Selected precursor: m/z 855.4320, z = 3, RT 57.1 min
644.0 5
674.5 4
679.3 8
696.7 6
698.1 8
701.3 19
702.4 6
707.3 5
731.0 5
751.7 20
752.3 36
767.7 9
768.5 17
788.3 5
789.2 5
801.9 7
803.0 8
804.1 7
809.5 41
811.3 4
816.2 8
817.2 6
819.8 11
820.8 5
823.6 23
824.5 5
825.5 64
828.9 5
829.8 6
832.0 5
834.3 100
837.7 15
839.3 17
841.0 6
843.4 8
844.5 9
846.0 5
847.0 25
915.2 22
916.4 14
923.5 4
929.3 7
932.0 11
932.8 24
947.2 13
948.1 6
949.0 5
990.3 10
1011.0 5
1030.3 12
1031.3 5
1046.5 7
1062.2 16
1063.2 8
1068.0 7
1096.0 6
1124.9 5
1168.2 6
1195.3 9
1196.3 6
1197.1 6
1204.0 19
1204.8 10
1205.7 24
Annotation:
707.3  y6
915.2  y8 +AH
1030.3  y9 +D
752.3  y11^2 +K(+229.16)D
809.5  y12^2 +D
990.3  y15^2 +DMD
1068.0  y17^2 +GV
701.3  b5
947.2  b7 +MD
1062.2  b8 +D
767.7  b10^2 +K(+229.16)D
825.5  b11^2 +D
1046.5  b15^2
1096.0  b16^2 +V
1195.3  b18^2 +QA
816.2  b11-H2O^2
702.4  b5 isotope
916.4  y8 isotope
948.1  b7 isotope
1031.3  y9 isotope
1063.2  b8 isotope
Proposed peptide: (+229.16)-SLGVDMDDK(+229.16)DDAHYAVQAR
Certainty: firm
Modified residues: a TMT 6/10/11-plex tag on the N-terminus and a TMT 6/10/11-plex tag on K9 | Chemical formula: C103[13C]8H176N28[15N]2O37S | Bonds covered: 11 of 18 | From protein: GTP-binding protein 4 (GTPBP4, Q9BZE4) | Location: 526-544 | Taxon: Homo sapiens | Order taken from the database: S1-L2, G3-V4, M6-D7, K9-D10, A12-H13, Y14-A15, Q17-A18

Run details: Source organism: Homo sapiens. Cleavage enzyme: trypsin. These are CID spectra acquired on Orbitrap Fusion. Fragment tolerance: 0.5 m/z.